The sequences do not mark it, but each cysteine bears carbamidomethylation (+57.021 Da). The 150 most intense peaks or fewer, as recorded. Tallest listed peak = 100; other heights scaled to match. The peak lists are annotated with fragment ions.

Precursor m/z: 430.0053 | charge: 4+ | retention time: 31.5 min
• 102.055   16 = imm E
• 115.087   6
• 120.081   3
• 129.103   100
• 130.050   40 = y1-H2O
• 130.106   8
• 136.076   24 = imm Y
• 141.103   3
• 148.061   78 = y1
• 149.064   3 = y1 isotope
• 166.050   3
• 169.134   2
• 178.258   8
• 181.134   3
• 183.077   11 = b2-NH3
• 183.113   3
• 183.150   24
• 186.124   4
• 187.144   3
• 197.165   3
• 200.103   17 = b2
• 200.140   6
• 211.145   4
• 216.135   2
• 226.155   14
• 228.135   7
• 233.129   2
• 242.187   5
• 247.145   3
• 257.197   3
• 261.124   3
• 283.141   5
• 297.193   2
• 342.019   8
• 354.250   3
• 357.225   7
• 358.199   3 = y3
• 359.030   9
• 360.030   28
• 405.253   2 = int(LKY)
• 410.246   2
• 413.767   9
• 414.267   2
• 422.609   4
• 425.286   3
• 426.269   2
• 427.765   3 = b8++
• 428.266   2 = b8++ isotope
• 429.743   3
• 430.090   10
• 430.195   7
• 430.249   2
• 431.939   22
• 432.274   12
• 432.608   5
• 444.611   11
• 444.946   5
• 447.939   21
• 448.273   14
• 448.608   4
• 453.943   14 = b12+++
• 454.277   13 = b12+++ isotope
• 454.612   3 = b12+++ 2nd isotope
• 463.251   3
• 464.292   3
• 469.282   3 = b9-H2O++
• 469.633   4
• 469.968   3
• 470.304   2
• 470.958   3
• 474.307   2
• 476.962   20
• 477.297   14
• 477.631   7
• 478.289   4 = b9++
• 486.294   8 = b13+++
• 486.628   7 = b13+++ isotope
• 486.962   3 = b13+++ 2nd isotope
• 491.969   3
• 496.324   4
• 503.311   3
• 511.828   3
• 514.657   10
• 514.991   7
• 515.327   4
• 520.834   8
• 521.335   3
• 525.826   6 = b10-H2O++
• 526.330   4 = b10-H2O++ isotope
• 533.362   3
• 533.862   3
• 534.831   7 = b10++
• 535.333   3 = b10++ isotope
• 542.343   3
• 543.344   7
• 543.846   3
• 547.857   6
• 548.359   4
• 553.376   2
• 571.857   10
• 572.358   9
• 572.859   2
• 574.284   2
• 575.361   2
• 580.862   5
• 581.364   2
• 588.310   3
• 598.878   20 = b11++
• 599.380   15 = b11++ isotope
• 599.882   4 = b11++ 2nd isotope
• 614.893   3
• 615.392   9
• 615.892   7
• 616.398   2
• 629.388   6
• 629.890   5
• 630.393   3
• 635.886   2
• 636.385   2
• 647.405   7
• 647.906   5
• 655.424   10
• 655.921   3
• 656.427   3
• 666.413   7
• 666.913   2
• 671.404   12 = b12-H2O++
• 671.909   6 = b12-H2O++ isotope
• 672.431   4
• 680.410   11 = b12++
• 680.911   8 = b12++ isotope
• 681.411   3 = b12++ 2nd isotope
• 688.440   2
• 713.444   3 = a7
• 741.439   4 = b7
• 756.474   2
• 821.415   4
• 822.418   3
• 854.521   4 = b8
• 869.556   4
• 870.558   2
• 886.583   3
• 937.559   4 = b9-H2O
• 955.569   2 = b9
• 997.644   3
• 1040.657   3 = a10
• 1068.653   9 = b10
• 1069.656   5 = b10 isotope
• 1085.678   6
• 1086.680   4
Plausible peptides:
  AQSKRGILTLKYPIE, probability 99%
Chemical formula: C78H133N21O22; Cleavages seen: 9 of 14; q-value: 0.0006; Precursor neutral mass: 1715.992 Da; Order not shown by the fragments: A1-Q2, S3-I7

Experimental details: Source species: Homo sapiens. Sample conditions: material: cell lysate affinity pull-down; extract: anti-HA pull-down. Digestion was done with Glu-C. Setup: Orbitrap Fusion Lumos, HCD.